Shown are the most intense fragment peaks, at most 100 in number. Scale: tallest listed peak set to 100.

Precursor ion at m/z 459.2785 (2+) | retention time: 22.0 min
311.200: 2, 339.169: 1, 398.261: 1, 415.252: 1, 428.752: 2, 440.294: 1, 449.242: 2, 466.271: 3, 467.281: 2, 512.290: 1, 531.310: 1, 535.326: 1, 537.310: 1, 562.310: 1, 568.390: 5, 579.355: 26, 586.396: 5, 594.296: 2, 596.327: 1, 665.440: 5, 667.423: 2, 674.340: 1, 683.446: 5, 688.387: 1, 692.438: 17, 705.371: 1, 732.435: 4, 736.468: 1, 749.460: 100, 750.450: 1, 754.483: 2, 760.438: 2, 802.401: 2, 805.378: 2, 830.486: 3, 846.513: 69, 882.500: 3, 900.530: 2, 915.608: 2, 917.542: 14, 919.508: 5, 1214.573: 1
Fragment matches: 415.252: y7-NH3++, 440.294: internal GIIR, 449.242: y3-NH3, 466.271: y3, 579.355: y4, 665.440: internal PGIIRK, 692.438: y5, 732.435: y6-NH3, 736.468: b7, 749.460: y6, 846.513: y7, 917.542: p
Top candidate: APGIIRKY, probability 99%
Modifications: none | Chemical formula: C43H72N12O10 | Theoretical neutral mass: 916.5494 Da | Precursor error: -7.6 ppm | Share of listed intensity explained: 80% | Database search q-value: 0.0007 | Precursor neutral mass: 916.542 Da

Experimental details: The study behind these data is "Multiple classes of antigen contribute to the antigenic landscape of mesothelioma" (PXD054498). The sample was sourced from Homo sapiens. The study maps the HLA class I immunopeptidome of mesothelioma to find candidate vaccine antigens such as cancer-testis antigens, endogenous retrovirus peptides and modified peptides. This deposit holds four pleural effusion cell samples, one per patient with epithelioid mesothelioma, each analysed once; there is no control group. Sample details: material: pleural effusion cells; clinical group: epithelioid malignant pleural mesothelioma; extract: HLA class I peptides (W6/32 immunoprecipitation). These are peptides measured without any protease digest. Source instrument: Bruker Daltonics timsTOF series.